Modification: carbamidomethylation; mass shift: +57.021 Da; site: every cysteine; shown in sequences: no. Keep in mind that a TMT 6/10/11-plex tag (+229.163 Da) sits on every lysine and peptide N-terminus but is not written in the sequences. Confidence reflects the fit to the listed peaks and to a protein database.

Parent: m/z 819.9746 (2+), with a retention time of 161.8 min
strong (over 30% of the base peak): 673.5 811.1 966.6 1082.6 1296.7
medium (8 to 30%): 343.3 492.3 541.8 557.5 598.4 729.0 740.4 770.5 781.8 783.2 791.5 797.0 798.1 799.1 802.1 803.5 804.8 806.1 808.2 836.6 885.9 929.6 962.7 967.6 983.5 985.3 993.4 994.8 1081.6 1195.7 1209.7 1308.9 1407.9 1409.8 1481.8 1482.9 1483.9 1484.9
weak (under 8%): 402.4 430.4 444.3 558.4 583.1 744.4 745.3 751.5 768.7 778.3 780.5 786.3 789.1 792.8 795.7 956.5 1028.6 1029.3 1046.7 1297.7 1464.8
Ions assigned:
444.3,y4
557.5,y5
803.5,y7
966.6,y8
1081.6,y9
1209.7,y10
1296.7,y11
343.3,b1
430.4,b2
558.4,b3
673.5,b4
836.6,b5
983.5,b6
1082.6,b7
1195.7,b8
1308.9,b9
1407.9,b10
1464.8,b11
811.1,prec-H2O++
967.6,y8 13C
1297.7,y11 13C
What it could be: {"LSQDYFVLLVGR": "99%"}
Calculated monoisotopic mass: 1637.9344 Da
Cleavages seen: 11 of 11
Observed mass: 1637.935 Da
Order not shown by the fragments: none

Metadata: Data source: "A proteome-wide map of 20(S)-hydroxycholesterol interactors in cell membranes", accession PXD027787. Species: Mus musculus. Biotinylated probe pulldowns from NIH3T3 cell lysates; on-bead reduction, alkylation and trypsin digestion; C18 stage-tip desalting; TMT6/TMT10 labelling or label-free; Orbitrap Eclipse with real-time search and Q Exactive HF. Sample details: strain: NIH3T3; material: cell lysate; extract: biotinylated 20(S)-hydroxycholesterol probe pulldown; method: TMT6plex labelling, real-time search. Digestion was done with trypsin. Which fragmentation method? CID. Fragments were measured at unit resolution, so match them within 0.5 m/z.